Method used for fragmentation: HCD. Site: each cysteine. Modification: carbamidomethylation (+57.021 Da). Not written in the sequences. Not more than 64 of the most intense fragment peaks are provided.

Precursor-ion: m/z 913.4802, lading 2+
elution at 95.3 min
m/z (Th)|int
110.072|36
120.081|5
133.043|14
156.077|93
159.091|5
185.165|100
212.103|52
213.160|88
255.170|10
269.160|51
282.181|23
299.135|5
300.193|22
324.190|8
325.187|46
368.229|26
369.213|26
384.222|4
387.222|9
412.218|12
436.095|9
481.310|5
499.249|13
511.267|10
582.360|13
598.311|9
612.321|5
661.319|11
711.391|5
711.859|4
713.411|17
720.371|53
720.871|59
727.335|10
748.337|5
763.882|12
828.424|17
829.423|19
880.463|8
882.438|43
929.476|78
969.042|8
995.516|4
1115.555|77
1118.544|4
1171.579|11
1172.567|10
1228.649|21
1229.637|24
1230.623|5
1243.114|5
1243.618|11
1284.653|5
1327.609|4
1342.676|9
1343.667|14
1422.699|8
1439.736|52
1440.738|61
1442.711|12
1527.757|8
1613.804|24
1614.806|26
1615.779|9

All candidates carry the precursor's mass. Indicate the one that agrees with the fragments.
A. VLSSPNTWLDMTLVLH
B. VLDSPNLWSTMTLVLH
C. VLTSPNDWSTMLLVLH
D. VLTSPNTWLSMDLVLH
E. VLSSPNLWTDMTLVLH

Candidate E.

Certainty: 99%
Peak annotations:
* 110.072 = imm(H)
* 156.077 = y1
* 159.091 = imm(W)
* 185.165 = a2
* 212.103 = int(PN)
* 213.160 = b2
* 269.160 = y2
* 282.181 = b3-18
* 299.135 = int(SPN)
* 300.193 = b3
* 325.187 = int(PNL)
* 368.229 = y3
* 369.213 = b4-18
* 387.222 = b4
* 412.218 = int(SPNL)
* 481.310 = y4
* 511.267 = int(PNLW)
* 582.360 = y5
* 598.311 = b6
* 711.391 = b7
* 711.859 = y12-17^2
* 713.411 = y6
* 720.371 = y12^2
* 720.871 = y12^2 M+1
* 763.882 = y13^2
* 828.424 = y7
* 880.463 = b8-17
* 929.476 = y8
* 1115.555 = y9
* 1228.649 = y10
* 1327.609 = b12-18
* 1342.676 = y11
* 1422.699 = y12-17
* 1439.736 = y12
* 1440.738 = b13-18
* 1613.804 = y14
* 1614.806 = y14 M+1